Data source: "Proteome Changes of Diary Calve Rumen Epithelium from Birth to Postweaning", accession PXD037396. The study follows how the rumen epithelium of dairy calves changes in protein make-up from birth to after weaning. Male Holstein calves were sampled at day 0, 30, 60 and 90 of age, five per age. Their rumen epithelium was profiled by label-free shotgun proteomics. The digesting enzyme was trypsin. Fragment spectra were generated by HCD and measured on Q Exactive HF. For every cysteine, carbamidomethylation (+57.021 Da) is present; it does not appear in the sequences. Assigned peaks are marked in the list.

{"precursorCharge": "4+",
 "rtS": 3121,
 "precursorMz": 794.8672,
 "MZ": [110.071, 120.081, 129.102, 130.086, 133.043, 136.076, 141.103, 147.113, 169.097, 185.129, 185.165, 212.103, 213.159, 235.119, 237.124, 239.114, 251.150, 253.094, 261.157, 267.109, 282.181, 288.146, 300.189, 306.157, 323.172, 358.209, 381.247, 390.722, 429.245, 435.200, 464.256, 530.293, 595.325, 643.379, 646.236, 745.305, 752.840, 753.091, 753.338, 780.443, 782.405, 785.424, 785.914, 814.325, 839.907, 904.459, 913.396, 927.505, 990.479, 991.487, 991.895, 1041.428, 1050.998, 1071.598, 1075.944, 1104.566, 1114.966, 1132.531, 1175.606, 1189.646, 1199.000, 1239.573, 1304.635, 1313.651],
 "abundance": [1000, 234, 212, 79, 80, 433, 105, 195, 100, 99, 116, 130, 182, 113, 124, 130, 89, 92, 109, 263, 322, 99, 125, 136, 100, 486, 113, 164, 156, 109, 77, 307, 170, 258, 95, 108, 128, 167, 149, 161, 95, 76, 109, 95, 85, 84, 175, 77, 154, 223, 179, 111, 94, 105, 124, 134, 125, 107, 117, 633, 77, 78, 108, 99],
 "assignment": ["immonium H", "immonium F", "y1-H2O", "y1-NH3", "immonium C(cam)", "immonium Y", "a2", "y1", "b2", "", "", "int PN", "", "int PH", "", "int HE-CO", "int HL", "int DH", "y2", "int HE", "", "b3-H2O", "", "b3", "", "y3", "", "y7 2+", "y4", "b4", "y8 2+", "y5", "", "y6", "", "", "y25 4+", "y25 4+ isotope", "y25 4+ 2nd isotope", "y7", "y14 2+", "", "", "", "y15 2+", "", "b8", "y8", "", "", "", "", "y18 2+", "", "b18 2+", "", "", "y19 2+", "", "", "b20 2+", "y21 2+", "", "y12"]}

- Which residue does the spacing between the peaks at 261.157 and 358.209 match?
  Delta = 97.052; match: proline (P) (residue mass 97.053).

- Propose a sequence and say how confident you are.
  APHETYDVYCYVDHLDGDVFHITAPNK
Confidence: very high, 99%